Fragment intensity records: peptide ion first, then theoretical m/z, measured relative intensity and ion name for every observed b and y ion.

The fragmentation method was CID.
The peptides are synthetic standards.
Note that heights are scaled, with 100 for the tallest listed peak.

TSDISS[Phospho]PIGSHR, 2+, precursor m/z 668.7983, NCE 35
304.114=20 "b3"
312.178=5 "y2"
333.688=1 "y6++"
399.210=7 "y3"
417.198=12 "b4"
456.231=26 "y4"
460.703=2 "y8++"
504.230=4 "b5"
517.245=22 "y9++"
569.315=5 "y5"
574.758=100 "y10++"
833.367=10 "y7"
881.365=1 "b8"
920.399=20 "y8"
1025.419=2 "b10"
1033.483=3 "y9"
1148.510=2 "y10"
1162.478=3 "b11"

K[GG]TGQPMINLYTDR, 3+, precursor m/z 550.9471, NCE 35
172.600=1 "b2++"
175.119=10 "y1"
201.111=6 "b3++"
265.140=2 "b4++"
277.632=4 "y4++"
290.146=7 "y2"
313.666=22 "b5++"
334.174=6 "y5++"
344.193=6 "b2"
379.187=39 "b6++"
391.194=57 "y3"
401.214=3 "b3"
435.729=100 "b7++"
447.738=27 "y7++"
492.750=58 "b8++"
513.258=26 "y8++"
529.273=77 "b4"
554.257=5 "y4"
561.784=23 "y9++"
626.326=6 "b5"
630.824=23 "b10++"
654.324=7 "y11++"
667.341=28 "y5"
681.348=10 "b11++"
704.848=19 "y12++"
738.861=12 "b12++"
757.366=31 "b6"
781.384=62 "y6"
870.450=20 "b7"
894.468=20 "y7"
984.493=4 "b8"

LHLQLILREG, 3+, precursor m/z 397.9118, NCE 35
237.637=7 "y4++"
246.650=1 "b4++"
294.179=16 "y5++"
303.192=10 "b5++"
350.721=3 "y6++"
359.734=75 "b6++"
361.183=14 "y3"
416.276=5 "b7++"
474.267=100 "y4"
492.293=7 "b4"
494.327=2 "b8++"
558.848=2 "b9++"
587.351=10 "y5"
605.377=44 "b5"
718.461=4 "b6"

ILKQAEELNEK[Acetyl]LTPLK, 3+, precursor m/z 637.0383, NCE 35
227.175=6 "b2"
229.652=1 "y4++"
242.168=5 "b4++"
260.197=6 "y2"
286.194=4 "y5++"
342.208=3 "b6++"
355.270=4 "b3"
357.250=74 "y3"
371.247=6 "y6++"
406.729=5 "b7++"
435.768=4 "y7++"
458.297=100 "y4"
463.271=12 "b8++"
483.329=6 "b4"
492.790=11 "y8++"
520.293=13 "b9++"
549.332=19 "y9++"
554.366=11 "b5"
571.381=37 "y5"
584.814=26 "b10++"
669.867=34 "b11++"
678.374=7 "y11++"
683.409=14 "b6"
713.893=6 "y12++"
726.409=90 "b12++"
741.487=25 "y6"
776.933=85 "b13++"
777.922=21 "y13++"
812.451=20 "b7"
825.459=9 "b14++"
841.970=34 "y14++"
870.529=22 "y7"
882.001=46 "b15++"
898.512=15 "y15++"
925.535=13 "b8"
984.572=22 "y8"
1039.578=5 "b9"
1097.656=2 "y9"
1168.621=3 "b10"
1226.699=1 "y10"

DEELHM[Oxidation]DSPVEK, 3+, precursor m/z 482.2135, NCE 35
236.642=5 "y4++"
245.077=43 "b2"
374.119=11 "b3"
375.224=3 "y3"
443.666=3 "b7++"
472.277=24 "y4"
487.203=5 "b4"
536.261=100 "y9++"
559.309=8 "y5"
600.782=5 "y10++"
624.262=3 "b5"
665.303=8 "y11++"
674.336=5 "y6"
821.371=5 "y7"

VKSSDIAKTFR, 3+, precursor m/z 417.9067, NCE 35
175.119=4 "y1"
201.621=3 "b4++"
228.171=6 "b2"
276.169=3 "y4++"
311.687=3 "y5++"
368.229=23 "y6++"
402.235=16 "b4"
423.235=4 "y3"
469.259=4 "y8++"
512.775=100 "y9++"
517.262=10 "b5"
551.330=4 "y4"
576.822=16 "y10++"
622.367=3 "y5"

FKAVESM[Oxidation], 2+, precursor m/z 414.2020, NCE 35
166.053=42 "y1"
253.085=70 "y2"
276.171=58 "b2"
288.163=1 "b5++"
331.679=6 "b6++"
340.668=8 "y6++"
347.208=10 "b3"
382.128=84 "y3"
446.276=100 "b4"
481.196=11 "y4"
552.233=72 "y5"
575.319=63 "b5"
662.351=29 "b6"
680.328=7 "y6"

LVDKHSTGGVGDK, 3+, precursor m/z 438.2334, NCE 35
147.113=4 "y1"
213.160=12 "b2"
297.174=3 "b5++"
317.164=2 "y7++"
319.161=2 "y3"
328.187=4 "b3"
340.690=4 "b6++"
360.680=3 "y8++"
391.214=5 "b7++"
418.230=5 "y4"
429.209=14 "y9++"
456.282=2 "b4"
475.251=4 "y5"
493.257=14 "y10++"
497.769=4 "b10++"
526.280=1 "b11++"
532.273=24 "y6"
550.770=100 "y11++"
583.794=25 "b12++"
593.341=8 "b5"
600.304=32 "y12++"
633.320=6 "y7"
720.352=6 "y8"
857.411=6 "y9"

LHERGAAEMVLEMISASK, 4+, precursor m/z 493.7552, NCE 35
234.145=3 "y2"
253.153=3 "y5++"
305.182=11 "y3"
318.673=13 "y6++"
365.519=7 "b10+++"
383.194=9 "y7++"
392.214=33 "y4"
403.213=26 "b11+++"
432.720=5 "b8++"
439.736=24 "y8++"
446.227=40 "b12+++"
498.240=9 "b9++"
505.298=33 "y5"
527.602=34 "b14+++"
547.774=100 "b10++"
556.613=16 "b15+++"
574.624=11 "y16+++"
580.292=1 "b16+++"
604.316=37 "b11++"
609.303=7 "b17+++"
619.312=1 "y11++"
636.339=32 "y6"
668.838=87 "b12++"
734.358=32 "b13++"
735.390=8 "b7"
765.381=21 "y7"
790.900=2 "b14++"
878.465=5 "y8"

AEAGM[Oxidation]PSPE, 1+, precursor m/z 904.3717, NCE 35
272.124=1 "b3"
329.146=1 "b4"
429.198=100 "y4"
476.181=43 "b5"
573.234=5 "b6"
576.233=10 "y5"
633.255=7 "y6"
660.266=87 "b7"
704.292=43 "y7"
757.319=6 "b8"
833.335=2 "y8"

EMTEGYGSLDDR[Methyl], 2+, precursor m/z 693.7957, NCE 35
261.090=2 "b2"
304.162=7 "y2"
362.138=2 "b3"
419.188=11 "y3"
420.198=1 "y7++"
491.181=3 "b4"
513.230=4 "y9++"
532.273=11 "y4"
548.202=5 "b5"
563.754=22 "y10++"
619.305=18 "y5"
629.274=8 "y11++"
676.326=100 "y6"
711.265=5 "b6"
768.287=2 "b7"
839.389=15 "y7"
855.319=3 "b8"
896.411=35 "y8"
968.403=2 "b9"
1025.453=10 "y9"
1083.430=5 "b10"
1126.501=10 "y10"
1198.457=2 "b11"

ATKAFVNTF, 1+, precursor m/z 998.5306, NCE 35
372.224=10 "b4"
480.245=5 "y4"
519.293=26 "b5"
618.361=100 "b6"
627.314=8 "y5"
698.351=10 "y6"
732.404=32 "b7"
826.446=46 "y7"
833.452=97 "b8"
927.493=8 "y8"

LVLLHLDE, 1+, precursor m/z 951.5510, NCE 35
326.244=3 "b3"
439.328=3 "b4"
513.230=38 "y4"
576.387=55 "b5"
626.314=20 "y5"
689.471=100 "b6"
739.398=29 "y6"
804.498=59 "b7"
838.467=2 "y7"

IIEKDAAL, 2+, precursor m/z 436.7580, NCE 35
132.102=4 "y1"
203.139=2 "y2"
227.175=28 "b2"
356.218=4 "b3"
371.211=4 "b7++"
380.216=3 "y7++"
517.298=6 "y5"
646.341=100 "y6"
670.377=3 "b6"
741.414=25 "b7"
759.425=7 "y7"